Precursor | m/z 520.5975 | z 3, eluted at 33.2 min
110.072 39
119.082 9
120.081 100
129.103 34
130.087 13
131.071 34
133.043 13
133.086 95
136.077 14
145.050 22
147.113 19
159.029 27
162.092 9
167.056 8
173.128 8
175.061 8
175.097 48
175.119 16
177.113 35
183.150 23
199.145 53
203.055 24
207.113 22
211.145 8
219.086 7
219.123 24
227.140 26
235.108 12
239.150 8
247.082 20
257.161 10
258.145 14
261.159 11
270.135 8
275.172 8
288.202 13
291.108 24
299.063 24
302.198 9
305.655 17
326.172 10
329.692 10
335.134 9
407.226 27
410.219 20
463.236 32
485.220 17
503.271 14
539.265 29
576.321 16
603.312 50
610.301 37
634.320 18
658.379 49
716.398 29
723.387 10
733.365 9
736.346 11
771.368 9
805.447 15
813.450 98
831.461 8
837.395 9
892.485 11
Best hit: [Delta:H(2)C(2)]-VFHEAITC[Carbamidomethyl]IGMQK
Conf.: good, 85%
PTMs: an acetaldehyde adduct on the N-terminus and carbamidomethylation on C8
Theoretical neutral mass: 1558.7636 Da
Precursor mass error: +4.5 ppm
Backbone bonds with an ion: 9 of 12
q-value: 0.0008
Stretches of unproven order: V1-H3, G10-M11
Peak labels: y1 = 147.113 | y2 = 275.172 | y4 = 463.236 | y5 = 576.321 | y6 = 736.346 | y7 = 837.395 | b3 = 410.219 | b4 = 539.265 | b4^2 = 270.135 | b5 = 610.301 | b5^2 = 305.655 | b6 = 723.387 | y1-18 = 129.103 | y1-17 = 130.087 | y2-18 = 257.161 | y2-17 = 258.145 | immonium H = 110.072 | immonium F = 120.081 | immonium C(cam) = 133.043

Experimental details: The sample material stems from Ursus arctos arctos. Sample details: material: blood plasma (EDTA); extract: 50K MWCO filter permeate. The digestion used trypsin. MS instrument: Q Exactive HF | fragmentation: HCD.